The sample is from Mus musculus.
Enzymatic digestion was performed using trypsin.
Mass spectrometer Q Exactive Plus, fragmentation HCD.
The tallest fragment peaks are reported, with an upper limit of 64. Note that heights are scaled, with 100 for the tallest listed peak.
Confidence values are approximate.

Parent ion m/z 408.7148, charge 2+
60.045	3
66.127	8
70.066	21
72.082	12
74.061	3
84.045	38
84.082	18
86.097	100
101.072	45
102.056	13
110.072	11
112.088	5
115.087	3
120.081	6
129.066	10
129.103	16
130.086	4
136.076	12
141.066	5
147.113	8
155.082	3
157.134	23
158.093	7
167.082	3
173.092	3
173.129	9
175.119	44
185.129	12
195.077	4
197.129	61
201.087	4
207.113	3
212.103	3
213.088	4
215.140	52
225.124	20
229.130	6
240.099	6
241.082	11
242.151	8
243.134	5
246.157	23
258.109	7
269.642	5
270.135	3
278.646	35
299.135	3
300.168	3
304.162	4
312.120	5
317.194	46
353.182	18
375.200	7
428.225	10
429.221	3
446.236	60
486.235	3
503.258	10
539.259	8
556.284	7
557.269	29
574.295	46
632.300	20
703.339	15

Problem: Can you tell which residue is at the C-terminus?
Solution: R, that is, arginine.

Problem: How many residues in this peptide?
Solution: It contains 7 residues.

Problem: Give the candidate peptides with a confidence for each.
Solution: ELQEAAR
Est. probability: 99%

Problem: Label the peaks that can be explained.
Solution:
E-H2O immonium: 84.045
L/I immonium: 86.097
Q immonium: 101.072
a1+: 102.056
R-NH3 immonium: 112.088
y1-NH3+: 158.093
int EA-CO: 173.092
y1+: 175.119
int EA: 201.087
a2+: 215.140
b2-H2O+: 225.124
y2-NH3+: 229.130
int QE-H2O: 240.099
int LQ: 242.151
b2+: 243.134
y2+: 246.157
int QE: 258.109
y5-H2O++: 278.646
y3-NH3+: 300.168
y3+: 317.194
b3-H2O+: 353.182
y4-H2O+: 428.225
y4+: 446.236
y5-H2O+: 556.284
y5-NH3+: 557.269
y5+: 574.295

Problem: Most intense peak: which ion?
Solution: The peak at m/z 86.097 comes from L/I immonium, that is, the immonium ion of leucine or isoleucine.